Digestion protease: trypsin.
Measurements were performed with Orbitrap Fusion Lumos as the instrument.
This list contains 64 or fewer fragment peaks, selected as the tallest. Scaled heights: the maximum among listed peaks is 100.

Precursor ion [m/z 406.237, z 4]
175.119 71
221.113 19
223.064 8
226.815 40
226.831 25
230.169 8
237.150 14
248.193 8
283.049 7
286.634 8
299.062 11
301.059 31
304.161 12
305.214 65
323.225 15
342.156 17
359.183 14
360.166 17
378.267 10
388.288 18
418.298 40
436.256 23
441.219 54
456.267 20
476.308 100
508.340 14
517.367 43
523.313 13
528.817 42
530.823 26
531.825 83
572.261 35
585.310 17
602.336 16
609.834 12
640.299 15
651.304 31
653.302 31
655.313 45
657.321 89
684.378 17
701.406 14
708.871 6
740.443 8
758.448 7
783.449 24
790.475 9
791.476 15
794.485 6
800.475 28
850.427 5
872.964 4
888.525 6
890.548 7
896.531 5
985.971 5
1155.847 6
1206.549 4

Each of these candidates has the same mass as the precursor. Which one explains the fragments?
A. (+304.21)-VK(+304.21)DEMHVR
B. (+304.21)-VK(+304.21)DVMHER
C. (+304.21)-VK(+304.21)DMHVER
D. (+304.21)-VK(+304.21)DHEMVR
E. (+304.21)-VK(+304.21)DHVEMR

Choice B, (+304.21)-VK(+304.21)DVMHER. Matched fragment ions of the b and y series: 3 for A, 8 for B, 4 for C, 3 for D and 3 for E.

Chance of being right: 99%
Explained peaks:
175.119 → y1
221.113 → y3^2
286.634 → y4^2
304.161 → y2
305.214 → intact tag
441.219 → y3
476.308 → b3^2
572.261 → y4
609.834 → y7^2